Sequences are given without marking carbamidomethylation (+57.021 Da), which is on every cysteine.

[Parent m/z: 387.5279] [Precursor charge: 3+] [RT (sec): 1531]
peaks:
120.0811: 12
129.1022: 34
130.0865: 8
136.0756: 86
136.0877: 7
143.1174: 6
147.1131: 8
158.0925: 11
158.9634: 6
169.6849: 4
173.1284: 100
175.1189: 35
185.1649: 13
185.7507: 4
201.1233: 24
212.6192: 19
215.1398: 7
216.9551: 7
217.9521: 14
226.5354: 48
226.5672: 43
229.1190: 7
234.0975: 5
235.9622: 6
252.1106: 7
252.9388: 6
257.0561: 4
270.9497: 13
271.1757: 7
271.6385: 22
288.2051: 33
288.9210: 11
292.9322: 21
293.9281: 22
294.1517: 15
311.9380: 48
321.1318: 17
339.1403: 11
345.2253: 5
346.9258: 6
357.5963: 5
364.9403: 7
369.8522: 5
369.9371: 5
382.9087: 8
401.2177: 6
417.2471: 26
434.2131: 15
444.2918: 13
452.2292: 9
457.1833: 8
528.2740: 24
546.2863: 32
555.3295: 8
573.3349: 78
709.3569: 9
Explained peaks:
mz,ion
175.1189,y(1)
288.2051,y(2)
417.2471,y(3)
546.2863,y(4)
709.3569,y(5)
252.1106,b(3)
339.1403,b(4)
452.2292,b(5)
158.0925,y(1)-NH3
271.1757,y(2)-NH3
528.2740,y(4)-H2O
234.0975,b(3)-H2O
321.1318,b(4)-H2O
434.2131,b(5)-H2O
136.0756,imm. Y
Top candidate: GGHSIYEEIR
Confidence in the match: high, 99%
Modifications: none
Molecular formula: C50H77N15O17
Monoisotopic mass: 1159.5622 Da
Matched intensity: 32%
Cleavages seen: 7 of 9
Neutral mass: 1159.562 Da
Residues the ladder does not order: G1-H3

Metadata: Taxon: Fomitopsis pinicola. Proteolytic enzyme: trypsin. Spectrometer: Orbitrap Exploris 480.